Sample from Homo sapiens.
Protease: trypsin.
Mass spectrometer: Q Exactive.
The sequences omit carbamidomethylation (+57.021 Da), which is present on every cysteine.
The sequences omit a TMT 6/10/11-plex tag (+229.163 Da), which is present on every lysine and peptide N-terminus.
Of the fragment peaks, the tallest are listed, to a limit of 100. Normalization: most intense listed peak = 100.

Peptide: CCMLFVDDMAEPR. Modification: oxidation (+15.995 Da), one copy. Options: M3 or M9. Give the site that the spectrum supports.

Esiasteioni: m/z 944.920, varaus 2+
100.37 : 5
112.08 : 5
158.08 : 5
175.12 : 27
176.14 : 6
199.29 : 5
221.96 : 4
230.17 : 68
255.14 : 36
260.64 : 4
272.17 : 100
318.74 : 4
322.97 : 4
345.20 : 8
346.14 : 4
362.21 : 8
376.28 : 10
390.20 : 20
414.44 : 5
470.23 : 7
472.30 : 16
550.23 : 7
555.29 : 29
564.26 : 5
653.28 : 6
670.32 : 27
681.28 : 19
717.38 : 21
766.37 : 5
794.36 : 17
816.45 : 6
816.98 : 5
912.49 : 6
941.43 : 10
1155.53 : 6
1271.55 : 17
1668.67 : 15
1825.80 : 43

Modified at M9: CCMLFVDDM(ox)AEPR. When tested against b3 at 681.28, b4 at 794.36 and b5 at 941.43, the placement at M9 holds and the placement at M3 does not.

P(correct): 99%
Ions assigned:
  175.12 y1
  272.17 y2
  390.20 b1
  550.23 b2
  681.28 b3
  794.36 b4
  941.43 b5
  1155.53 b7
  255.14 y2-17
  555.29 y5-64
  670.32 y6-64
  362.21 a1
  653.28 a3
  766.37 a4
  230.17 whole tag